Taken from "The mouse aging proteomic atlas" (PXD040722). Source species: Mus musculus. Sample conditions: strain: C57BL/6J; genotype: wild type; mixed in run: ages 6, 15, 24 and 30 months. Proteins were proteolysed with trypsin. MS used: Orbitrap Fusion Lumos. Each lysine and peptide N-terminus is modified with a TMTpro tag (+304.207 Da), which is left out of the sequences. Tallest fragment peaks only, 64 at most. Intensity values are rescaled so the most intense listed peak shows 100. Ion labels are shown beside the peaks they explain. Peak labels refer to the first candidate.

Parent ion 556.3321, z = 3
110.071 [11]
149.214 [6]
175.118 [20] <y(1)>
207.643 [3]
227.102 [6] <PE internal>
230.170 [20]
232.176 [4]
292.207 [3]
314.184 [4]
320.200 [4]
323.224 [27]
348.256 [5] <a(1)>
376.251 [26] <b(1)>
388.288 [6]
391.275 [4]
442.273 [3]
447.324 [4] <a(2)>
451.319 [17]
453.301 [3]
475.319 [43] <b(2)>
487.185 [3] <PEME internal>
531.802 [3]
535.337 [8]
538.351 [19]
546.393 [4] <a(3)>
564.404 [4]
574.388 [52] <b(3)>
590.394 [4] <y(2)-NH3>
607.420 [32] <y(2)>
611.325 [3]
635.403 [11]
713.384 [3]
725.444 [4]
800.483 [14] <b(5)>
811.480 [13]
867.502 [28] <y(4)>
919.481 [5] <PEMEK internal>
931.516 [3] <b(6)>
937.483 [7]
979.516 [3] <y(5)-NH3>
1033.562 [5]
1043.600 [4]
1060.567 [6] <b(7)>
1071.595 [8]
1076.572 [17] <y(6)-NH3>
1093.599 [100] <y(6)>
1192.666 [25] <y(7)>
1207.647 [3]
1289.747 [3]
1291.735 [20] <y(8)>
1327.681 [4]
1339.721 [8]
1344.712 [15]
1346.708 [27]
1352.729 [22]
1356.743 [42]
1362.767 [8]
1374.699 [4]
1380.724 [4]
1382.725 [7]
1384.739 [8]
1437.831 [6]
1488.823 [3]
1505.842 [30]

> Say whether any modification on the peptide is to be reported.
Negative.

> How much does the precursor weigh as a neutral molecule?
The value is 1665.974 Da, the product of (m/z − 1.00728) and 3.

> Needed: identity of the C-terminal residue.
Arginine (R).

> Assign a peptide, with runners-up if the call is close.
AVVPEMEKR (confident, 99%)

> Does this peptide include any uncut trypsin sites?
After K8; 1 in total.

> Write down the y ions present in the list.
y1, y2, y4, y6, y7 and y8.

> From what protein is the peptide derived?
Dehydrogenase/reductase SDR family member 4 (Dhrs4, Q99LB2), residues 152 to 160.

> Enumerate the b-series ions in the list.
b1, b2, b3, b5, b6 and b7.